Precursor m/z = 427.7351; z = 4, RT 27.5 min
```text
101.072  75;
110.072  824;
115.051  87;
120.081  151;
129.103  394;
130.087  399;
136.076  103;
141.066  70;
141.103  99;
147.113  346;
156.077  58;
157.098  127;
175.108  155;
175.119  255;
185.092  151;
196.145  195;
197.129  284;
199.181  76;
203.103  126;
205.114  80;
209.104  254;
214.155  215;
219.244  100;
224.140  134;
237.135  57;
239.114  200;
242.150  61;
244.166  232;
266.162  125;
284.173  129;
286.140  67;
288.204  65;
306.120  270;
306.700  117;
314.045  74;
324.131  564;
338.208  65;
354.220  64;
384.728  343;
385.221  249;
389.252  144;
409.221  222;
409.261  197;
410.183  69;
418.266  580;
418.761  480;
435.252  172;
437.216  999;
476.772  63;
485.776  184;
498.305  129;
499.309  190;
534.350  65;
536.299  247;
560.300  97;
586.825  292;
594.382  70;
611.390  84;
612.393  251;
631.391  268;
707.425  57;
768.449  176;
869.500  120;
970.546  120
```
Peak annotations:
m/z 175.119: y1 +R
m/z 288.204: y2 +L
m/z 389.252: y3 +T
m/z 631.391: y4 +K[GG]
m/z 768.449: y5 +H
m/z 384.728: y5++
m/z 869.500: y6 +T
m/z 435.252: y6++
m/z 970.546: y7 +T
m/z 485.776: y7++
m/z 536.299: y8++ +T
m/z 586.825: y9++ +T
m/z 209.104: b2 +HA
m/z 324.131: b3 +D
m/z 437.216: b4 +I
m/z 476.772: y7-H2O++
m/z 306.120: b3-H2O
m/z 409.221: a4
m/z 175.108: internal-TT-CO
m/z 185.092: internal-TT-H2O
m/z 203.103: internal-TT
m/z 239.114: internal-TH
m/z 110.072: imm. H
Candidate sequences:
#1 HADIVTTTTHK[GG]TLR (prob. 99%)
Explained intensity: 49%; Species: Homo sapiens; Precursor neutral mass: 1706.911 Da; Order not fixed by the main ion series: H1-A2

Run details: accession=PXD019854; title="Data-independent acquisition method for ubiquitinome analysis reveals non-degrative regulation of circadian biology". Source species: Homo sapiens. Sample conditions: strain: U2OS; material: cells; treatment: MG132 (proteasome inhibitor); dose: 10 µM; time: 4 h; medium: DMEM with 10% fetal bovine serum; extract: diGly (K-ε-GG) antibody enrichment; fraction: pool P2. Proteolysis was carried out with trypsin. The peptide ions were fragmented by HCD; the mass spectrometer was Q Exactive.